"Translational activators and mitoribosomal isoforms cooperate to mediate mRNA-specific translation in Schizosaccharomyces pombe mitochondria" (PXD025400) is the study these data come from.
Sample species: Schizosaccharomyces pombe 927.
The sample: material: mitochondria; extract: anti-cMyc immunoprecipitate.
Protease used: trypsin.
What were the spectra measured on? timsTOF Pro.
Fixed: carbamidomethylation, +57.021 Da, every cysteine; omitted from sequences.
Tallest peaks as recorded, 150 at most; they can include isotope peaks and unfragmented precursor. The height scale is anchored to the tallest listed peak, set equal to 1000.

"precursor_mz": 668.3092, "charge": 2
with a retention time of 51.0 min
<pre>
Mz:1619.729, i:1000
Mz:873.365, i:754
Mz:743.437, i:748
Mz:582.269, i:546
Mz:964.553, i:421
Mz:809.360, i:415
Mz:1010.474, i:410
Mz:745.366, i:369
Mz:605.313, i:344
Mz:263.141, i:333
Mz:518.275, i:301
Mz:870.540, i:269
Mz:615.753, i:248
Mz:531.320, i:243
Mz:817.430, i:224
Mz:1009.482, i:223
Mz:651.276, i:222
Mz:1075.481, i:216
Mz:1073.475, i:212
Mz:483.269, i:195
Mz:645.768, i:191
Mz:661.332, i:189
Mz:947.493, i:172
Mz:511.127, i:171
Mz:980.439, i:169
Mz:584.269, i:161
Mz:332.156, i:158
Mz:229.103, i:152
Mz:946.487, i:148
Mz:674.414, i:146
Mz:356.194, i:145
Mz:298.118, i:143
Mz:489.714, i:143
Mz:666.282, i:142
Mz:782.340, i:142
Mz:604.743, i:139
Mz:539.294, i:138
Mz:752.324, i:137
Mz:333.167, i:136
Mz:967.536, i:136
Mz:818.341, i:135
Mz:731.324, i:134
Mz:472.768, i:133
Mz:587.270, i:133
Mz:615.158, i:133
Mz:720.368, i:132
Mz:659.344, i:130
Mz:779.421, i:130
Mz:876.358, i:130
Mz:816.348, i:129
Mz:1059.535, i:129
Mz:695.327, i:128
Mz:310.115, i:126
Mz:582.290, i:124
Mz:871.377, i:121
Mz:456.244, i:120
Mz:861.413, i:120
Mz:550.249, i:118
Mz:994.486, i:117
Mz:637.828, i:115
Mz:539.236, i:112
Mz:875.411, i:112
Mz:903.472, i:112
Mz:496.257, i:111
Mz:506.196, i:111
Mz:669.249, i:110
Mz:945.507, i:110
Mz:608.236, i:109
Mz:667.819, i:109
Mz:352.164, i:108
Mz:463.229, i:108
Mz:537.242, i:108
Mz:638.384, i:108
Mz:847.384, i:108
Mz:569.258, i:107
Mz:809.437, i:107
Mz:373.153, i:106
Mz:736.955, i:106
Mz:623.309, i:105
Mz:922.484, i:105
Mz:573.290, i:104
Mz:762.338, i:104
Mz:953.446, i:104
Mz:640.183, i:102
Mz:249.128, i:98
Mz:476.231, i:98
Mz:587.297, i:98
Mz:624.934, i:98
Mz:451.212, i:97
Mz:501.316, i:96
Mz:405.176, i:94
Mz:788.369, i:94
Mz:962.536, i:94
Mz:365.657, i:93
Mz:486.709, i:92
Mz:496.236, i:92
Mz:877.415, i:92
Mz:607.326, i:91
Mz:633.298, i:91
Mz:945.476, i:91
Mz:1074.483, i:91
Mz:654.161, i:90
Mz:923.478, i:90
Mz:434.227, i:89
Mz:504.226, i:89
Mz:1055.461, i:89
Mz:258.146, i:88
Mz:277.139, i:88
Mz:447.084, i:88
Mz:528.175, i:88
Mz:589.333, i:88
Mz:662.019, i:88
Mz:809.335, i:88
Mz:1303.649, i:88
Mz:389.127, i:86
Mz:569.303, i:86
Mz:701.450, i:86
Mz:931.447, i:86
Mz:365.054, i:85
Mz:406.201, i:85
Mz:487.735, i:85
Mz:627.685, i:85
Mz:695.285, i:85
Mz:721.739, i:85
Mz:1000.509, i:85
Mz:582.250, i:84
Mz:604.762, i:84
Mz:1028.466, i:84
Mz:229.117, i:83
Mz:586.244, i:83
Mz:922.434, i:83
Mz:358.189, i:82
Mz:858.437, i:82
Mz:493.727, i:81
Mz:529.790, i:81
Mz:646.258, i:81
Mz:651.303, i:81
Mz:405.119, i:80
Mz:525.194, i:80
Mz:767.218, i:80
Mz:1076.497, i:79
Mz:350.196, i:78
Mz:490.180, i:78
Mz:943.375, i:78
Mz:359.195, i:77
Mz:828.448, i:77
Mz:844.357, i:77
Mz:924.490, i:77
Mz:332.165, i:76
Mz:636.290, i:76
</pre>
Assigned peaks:
b2: 263.141
b3-H2O: 332.156
y8 2+: 493.727
y4-CH4SO: 518.275
y9 2+: 537.242
y4: 582.269
y5-H2O: 651.303
y7-CH4SO: 809.360
y6: 816.348
y7: 873.365
y9-CH4SO: 1009.482
y9-H2O: 1055.461
y9: 1073.475
y9 isotope: 1074.483
Candidate: YVSIGM(ox)SPYM(ox)R (probable, 90%)
Monoisotopic mass: 1334.5999 Da
Backbone bonds with an ion: 5 of 10
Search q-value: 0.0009
Protein: GPI mannosyltransferase 1 (gpi14, Q9P6R5)
Protein positions: 34-44
Species: Schizosaccharomyces pombe
Stretches of unproven order: Y1-V2, M6-S7, P8-R11